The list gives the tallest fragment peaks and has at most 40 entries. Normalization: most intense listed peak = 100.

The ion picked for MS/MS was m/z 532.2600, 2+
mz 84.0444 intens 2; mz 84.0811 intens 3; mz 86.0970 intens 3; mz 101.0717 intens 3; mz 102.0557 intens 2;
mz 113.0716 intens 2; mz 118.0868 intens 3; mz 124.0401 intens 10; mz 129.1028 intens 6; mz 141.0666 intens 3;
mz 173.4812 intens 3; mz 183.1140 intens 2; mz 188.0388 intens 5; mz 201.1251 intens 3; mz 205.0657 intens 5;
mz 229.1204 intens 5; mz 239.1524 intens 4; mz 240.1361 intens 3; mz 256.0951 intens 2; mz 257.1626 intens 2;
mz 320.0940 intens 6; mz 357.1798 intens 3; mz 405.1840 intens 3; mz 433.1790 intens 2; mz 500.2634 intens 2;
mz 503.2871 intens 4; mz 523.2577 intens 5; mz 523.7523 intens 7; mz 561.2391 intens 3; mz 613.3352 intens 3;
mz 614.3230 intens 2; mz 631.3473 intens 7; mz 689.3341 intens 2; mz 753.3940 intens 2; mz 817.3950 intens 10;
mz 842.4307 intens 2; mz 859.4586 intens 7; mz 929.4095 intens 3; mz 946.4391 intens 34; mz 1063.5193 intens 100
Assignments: 118.0868 = y1 +V; 503.2871 = y4 +KQE; 631.3473 = y5 +Q; 859.4586 = y7 +DI; 205.0657 = b2 +GM(ox); 320.0940 = b3 +D; 433.1790 = b4 +I; 561.2391 = b5 +Q; 689.3341 = b6 +K; 817.3950 = b7 +Q; 946.4391 = b8 +E; 229.1204 = y2-H2O; 357.1798 = y3-H2O; 613.3352 = y5-H2O; 614.3230 = y5-NH3; 842.4307 = y7-NH3; 141.0666 = b2-CH4SO; 256.0951 = b3-CH4SO; 753.3940 = b7-CH4SO; 929.4095 = b8-NH3; 405.1840 = a4; 500.2634 = precursor-CH4SO(2+); 523.2577 = precursor-H2O(2+); 523.7523 = precursor-NH3(2+); 1063.5193 = precursor; 257.1626 = QK internal; 84.0444 = immonium E-H2O; 84.0811 = immonium K-NH3; 86.0970 = immonium L/I; 101.0717 = immonium Q; 102.0557 = immonium E
Assignment: GM(ox)DIQKQEV
Conf.: 0.99
Bond coverage: 7 of 8
Protein's organism: Homo sapiens
Precursor neutral mass: 1062.505 Da

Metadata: The sample was sourced from Homo sapiens. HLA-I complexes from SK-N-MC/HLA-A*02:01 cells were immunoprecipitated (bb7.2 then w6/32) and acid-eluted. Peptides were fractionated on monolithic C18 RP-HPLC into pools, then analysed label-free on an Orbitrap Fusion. Conditions of this sample: run type: fraction series; strain: SK-N-MC expressing HLA-A*02:01; material: cells; health: Ewing sarcoma; treatment: untreated; extract: HLA class I peptides (bb7.2 immunoprecipitation); fraction: 3. Note that the peptides were measured with no protease digestion. Tandem mass spectra were obtained on Orbitrap Fusion.